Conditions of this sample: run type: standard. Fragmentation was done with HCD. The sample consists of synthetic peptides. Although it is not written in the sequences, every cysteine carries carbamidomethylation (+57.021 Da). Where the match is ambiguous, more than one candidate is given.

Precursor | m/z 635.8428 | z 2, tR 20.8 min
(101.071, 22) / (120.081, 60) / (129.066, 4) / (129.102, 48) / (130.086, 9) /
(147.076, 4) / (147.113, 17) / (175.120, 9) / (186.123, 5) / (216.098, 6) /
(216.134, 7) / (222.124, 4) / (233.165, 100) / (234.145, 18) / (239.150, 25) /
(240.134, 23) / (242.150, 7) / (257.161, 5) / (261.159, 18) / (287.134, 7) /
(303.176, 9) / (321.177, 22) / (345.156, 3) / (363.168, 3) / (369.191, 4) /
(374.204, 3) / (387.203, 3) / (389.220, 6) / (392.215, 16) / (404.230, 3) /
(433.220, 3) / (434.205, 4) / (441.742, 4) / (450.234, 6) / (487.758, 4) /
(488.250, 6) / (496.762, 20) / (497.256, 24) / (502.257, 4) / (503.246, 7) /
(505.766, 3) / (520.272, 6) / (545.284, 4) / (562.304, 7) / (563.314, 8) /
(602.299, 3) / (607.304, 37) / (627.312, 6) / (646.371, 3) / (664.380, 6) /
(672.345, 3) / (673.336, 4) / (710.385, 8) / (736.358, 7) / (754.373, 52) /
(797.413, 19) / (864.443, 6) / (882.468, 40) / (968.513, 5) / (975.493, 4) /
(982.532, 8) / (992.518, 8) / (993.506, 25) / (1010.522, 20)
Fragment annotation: 147.113: y1 +K, 234.145: y2 +S, 321.177: y3 +S, 392.215: y4 +A, 520.272: y5 +Q, 607.304: y6 +S, 754.373: y7 +F, 882.468: y8 +K, 441.742: y8^2, 1010.522: y9 +Q, 505.766: y9^2, 562.304: y10^2 +I, 261.159: b2 +FI, 389.220: b3 +Q, 664.380: b5 +KF, 129.102: y1-18, 130.086: y1-17, 216.134: y2-18, 374.204: y4-18, 502.257: y5-18, 503.246: y5-17, 736.358: y7-18, 433.220: y8-17^2, 992.518: y9-18, 993.506: y9-17, 496.762: y9-18^2, 497.256: y9-17^2, 646.371: b5-18, 233.165: a2, 216.098: int. SQ, 242.150: int. IQ, 257.161: int. QK, 287.134: int. SQA, 345.156: int. FSQ-18, 363.168: int. FSQ, 404.230: int. QKF, 434.205: int. FSQA, 101.071: immonium Q, 120.081: immonium F
Match: FIQKFSQASSK
ID confidence: 0.99
Runners-up: nothing close
Modified residues: none
Molecular formula: C58H91N15O17
Precursor neutral mass: 1269.671 Da
Order not shown by the fragments: none